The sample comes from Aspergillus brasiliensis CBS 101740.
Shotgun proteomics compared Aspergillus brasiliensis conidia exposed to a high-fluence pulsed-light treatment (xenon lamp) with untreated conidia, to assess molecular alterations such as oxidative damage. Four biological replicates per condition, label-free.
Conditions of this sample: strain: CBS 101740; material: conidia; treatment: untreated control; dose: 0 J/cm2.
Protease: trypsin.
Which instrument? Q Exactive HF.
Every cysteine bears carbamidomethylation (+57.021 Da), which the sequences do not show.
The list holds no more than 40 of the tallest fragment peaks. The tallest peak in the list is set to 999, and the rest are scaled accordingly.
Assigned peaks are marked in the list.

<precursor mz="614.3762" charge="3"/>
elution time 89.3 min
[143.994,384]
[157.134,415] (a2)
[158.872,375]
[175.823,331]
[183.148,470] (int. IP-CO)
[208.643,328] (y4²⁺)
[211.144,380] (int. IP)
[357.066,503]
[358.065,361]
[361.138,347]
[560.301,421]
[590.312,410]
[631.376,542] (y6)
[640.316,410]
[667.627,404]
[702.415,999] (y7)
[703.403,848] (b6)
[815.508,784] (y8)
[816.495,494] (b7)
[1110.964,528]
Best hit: LAIIEYIPLLASQLGVK
Estimated confidence: fairly high
Modifications: none
Precursor mass error: -0.3 ppm
Explained intensity: 54%
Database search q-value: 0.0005
Protein match: Phosphatase PP2A regulatory subunit A/Splicing factor 3B subunit 1-like HEAT repeat domain-containing protein (ASPBRDRAFT_31397, A0A1L9UFR0)
Location: 430-446
Measured neutral mass: 1840.107 Da